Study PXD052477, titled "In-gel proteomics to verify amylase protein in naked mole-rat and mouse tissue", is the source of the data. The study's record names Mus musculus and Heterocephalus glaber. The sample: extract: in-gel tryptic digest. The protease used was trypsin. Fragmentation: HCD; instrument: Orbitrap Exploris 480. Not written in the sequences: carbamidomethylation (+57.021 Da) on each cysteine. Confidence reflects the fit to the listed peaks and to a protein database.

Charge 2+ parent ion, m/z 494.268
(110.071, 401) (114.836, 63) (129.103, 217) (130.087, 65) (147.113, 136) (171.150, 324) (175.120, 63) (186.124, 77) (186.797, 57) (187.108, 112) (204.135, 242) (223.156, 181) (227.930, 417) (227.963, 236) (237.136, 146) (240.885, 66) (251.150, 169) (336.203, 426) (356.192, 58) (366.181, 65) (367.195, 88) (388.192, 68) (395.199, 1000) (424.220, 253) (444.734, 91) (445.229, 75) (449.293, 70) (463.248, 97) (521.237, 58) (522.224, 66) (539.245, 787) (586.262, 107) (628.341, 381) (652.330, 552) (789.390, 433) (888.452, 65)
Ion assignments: 147.113 y1+ +K | 204.135 y2+ +G | 367.195 y3+ +Y | 424.220 y4+ +G | 539.245 y5+ +N[Deamidated] | 652.330 y6+ +I | 789.390 y7+ +H | 395.199 y7++ | 888.452 y8+ +V | 444.734 y8++ | 336.203 b3+ +VVH | 449.293 b4+ +I | 129.103 y1-H2O+ | 130.087 y1-NH3+ | 186.124 y2-H2O+ | 187.108 y2-NH3+ | 522.224 y5-NH3+ | 171.150 a2+ | 223.156 int. HI-CO | 237.136 int. VH | 251.150 int. HI | 110.071 Imm-H
Best match: VVHIN[Deamidated]GYGK - very high, 99%
Monoisotopic mass: 986.5185 Da
Bonds covered: 8 of 8
Protein match: Dihydrolipoyl dehydrogenase (DLD, G5C2C6)
Taxon: Heterocephalus glaber
Neutral mass: 986.521 Da
Order not shown by the fragments: none